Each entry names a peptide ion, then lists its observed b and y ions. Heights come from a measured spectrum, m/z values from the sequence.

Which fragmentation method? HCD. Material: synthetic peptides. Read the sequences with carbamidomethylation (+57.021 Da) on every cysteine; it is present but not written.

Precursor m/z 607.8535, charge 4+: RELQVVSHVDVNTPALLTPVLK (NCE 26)
147.113 15 y(1)
260.197 4 y(2)
392.271 6 y(7) 2+
456.318 15 y(4)
476.315 73 y(9) 2+
493.263 11 b(13) 3+
524.799 4 b(9) 2+
527.294 5 b(4)
549.293 7 b(15) 3+
557.366 28 y(5)
582.312 15 b(10) 2+
586.988 4 b(16) 3+
626.362 4 b(5)
631.846 30 b(11) 2+
670.450 45 y(6)
688.868 76 b(12) 2+
739.392 100 b(13) 2+
783.534 32 y(7)
823.436 48 b(15) 2+
854.571 21 y(8)
879.979 14 b(16) 2+
951.624 24 y(9)
1048.590 4 b(9)

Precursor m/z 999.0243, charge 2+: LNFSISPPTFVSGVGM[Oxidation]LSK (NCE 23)
147.113 1 y(1)
228.134 9 b(2)
234.145 2 y(2)
347.229 2 y(3)
375.203 10 b(3)
462.235 16 b(4)
551.286 10 y(5)
575.319 19 b(5)
662.351 37 b(6)
668.352 34 y(13) 2+
707.376 2 y(7)
711.869 8 y(14) 2+
759.404 2 b(7)
794.408 15 y(8)
811.927 2 y(16) 2+
885.461 12 y(17) 2+
893.476 7 y(9)
942.482 1 y(18) 2+
1040.544 2 y(10)
1104.572 2 b(10)
1203.641 5 b(11)
1238.645 10 y(12)
1335.698 100 y(13)
1422.730 58 y(14)
1446.763 2 b(14)
1535.814 4 y(15)
1622.846 2 y(16)

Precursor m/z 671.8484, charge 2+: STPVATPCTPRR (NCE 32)
175.119 15 y(1)
189.087 4 b(2)
393.706 4 y(6) 2+
428.273 3 y(3)
479.748 2 y(8) 2+
577.809 100 y(10) 2+
786.404 21 y(6)
887.452 11 y(7)
958.489 10 y(8)
1154.610 4 y(10)

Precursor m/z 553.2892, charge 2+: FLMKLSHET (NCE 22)
120.066 2 y(1)
249.108 8 y(2)
261.160 33 b(2)
386.167 6 y(3)
392.200 5 b(3)
423.213 20 y(7) 2+
429.239 13 b(7) 2+
473.199 8 y(4)
479.755 22 y(8) 2+
493.760 100 b(8) 2+
520.295 4 b(4)
586.283 13 y(5)
633.379 4 b(5)
714.378 15 y(6)
720.411 4 b(6)
845.419 45 y(7)
857.470 14 b(7)
958.503 3 y(8)
986.513 1 b(8)

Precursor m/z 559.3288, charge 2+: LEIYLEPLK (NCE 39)
147.113 20 y(1)
243.134 63 b(2)
260.197 12 y(2)
356.218 4 b(3)
357.250 100 y(3)
381.723 1 y(6) 2+
486.292 9 y(4)
519.281 3 b(4)
599.376 12 y(5)
762.440 19 y(6)
875.524 13 y(7)
1004.566 3 y(8)

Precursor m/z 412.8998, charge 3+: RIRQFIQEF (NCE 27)
166.086 50 y(1)
213.650 1 b(3) 2+
277.680 3 b(4) 2+
295.129 1 y(2)
351.214 22 b(5) 2+
407.756 56 b(6) 2+
426.294 1 b(3)
471.785 98 b(7) 2+
536.307 100 b(8) 2+
701.421 1 b(5)
814.505 1 b(6)
942.563 1 b(7)

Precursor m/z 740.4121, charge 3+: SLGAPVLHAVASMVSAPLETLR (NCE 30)
175.119 4 y(1)
201.123 19 b(2)
258.145 22 b(3)
288.203 1 y(2)
329.182 14 b(4)
364.719 28 y(6) 2+
389.251 4 y(3)
400.237 2 y(7) 2+
508.798 2 b(11) 2+
518.293 10 y(4)
552.314 12 b(12) 2+
617.834 2 b(13) 2+
631.377 3 y(5)
728.430 100 y(6)
775.446 6 b(8)
791.424 2 y(15) 2+
799.467 28 y(7)
846.483 7 b(9)
847.967 2 y(16) 2+
886.499 85 y(8)
945.552 10 b(10)
946.027 13 y(18) 2+
985.568 30 y(9)
1010.056 16 y(20) 2+
1016.589 11 b(11)
1103.621 12 b(12)
1116.608 5 y(10)
1203.640 8 y(11)
1234.661 9 b(13)
1274.677 9 y(12)
1373.746 4 y(13)
1444.783 2 y(14)